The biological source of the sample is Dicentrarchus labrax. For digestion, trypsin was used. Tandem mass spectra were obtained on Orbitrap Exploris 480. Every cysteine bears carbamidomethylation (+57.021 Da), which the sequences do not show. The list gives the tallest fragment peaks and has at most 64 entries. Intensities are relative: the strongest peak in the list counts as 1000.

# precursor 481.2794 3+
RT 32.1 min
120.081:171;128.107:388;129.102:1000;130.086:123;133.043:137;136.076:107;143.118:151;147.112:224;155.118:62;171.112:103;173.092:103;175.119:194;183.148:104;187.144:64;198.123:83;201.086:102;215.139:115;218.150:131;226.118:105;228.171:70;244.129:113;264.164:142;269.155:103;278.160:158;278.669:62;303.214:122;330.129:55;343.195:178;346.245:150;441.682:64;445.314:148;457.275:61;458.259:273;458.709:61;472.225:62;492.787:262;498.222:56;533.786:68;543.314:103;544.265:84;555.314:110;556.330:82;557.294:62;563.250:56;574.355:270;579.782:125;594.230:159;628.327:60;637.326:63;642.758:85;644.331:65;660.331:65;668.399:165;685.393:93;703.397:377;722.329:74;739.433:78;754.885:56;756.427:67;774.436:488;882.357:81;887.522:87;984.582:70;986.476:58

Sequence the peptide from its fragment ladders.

For precursor m/z 481.2794 and charge 3+: neutral mass 1440.816 Da.

In the y series, reading runs from the C-terminus and begins at water plus a proton (19.018):
y1 147.112: +128.094 = K
y2 218.150: +71.038 = A
y3 346.245: +128.095 = K
y4 445.314: +99.069 = V
y5 574.355: +129.041 = E
y6 703.397: +129.042 = E
y7 774.436: +71.039 = A
y8 887.522: +113.086 = L/I
y9 984.582: +97.060 = P
Taking the last y ion from MH+ leaves 457.24 = a stretch of undetermined residues

b ladder, starting at 1.007 for a proton, read from the N-terminus:
b2 244.129: +243.122 = perhaps D + K, or R + S (order unknown)
b4 458.259: +214.130 = perhaps L/I + T (order unknown)
b5 555.314: +97.055 = P
b6 668.399: +113.085 = L/I
b7 739.433: +71.034 = A

That gives <243.122><214.130>PLAEEVKAK; these steps do not settle the rest. Mass does not tell L from I, so L stands for either.

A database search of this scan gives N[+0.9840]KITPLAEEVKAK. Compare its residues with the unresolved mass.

243.122: N[+0.9840]K, 243.122 by calculation
214.130: IT, 214.132 by calculation
The whole peptide comes to 1440.819 Da, against 1440.816 measured.

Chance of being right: 99%
Peak labels: 129.10: y(1)-H2O | 130.09: y(1)-NH3 | 147.11: y(1) | 173.09: internal AE-CO | 187.14: internal IT-CO | 201.09: internal AE | 215.14: internal IT | 218.15: y(2) | 226.12: b(2)-H2O | 228.17: internal VK | 244.13: b(2) | 269.16: b(5)-H2O^2+ | 278.16: b(5)^2+ | 330.13: internal AEE | 343.20: y(6)-H2O^2+ | 346.25: y(3) | 445.31: y(4) | 458.26: b(4) | 492.79: y(9)^2+ | 543.31: y(10)^2+ | 555.31: b(5) | 574.36: y(5) | 668.40: b(6) | 685.39: y(6)-H2O | 703.40: y(6) | 739.43: b(7) | 756.43: y(7)-H2O | 774.44: y(7) | 887.52: y(8) | 984.58: y(9)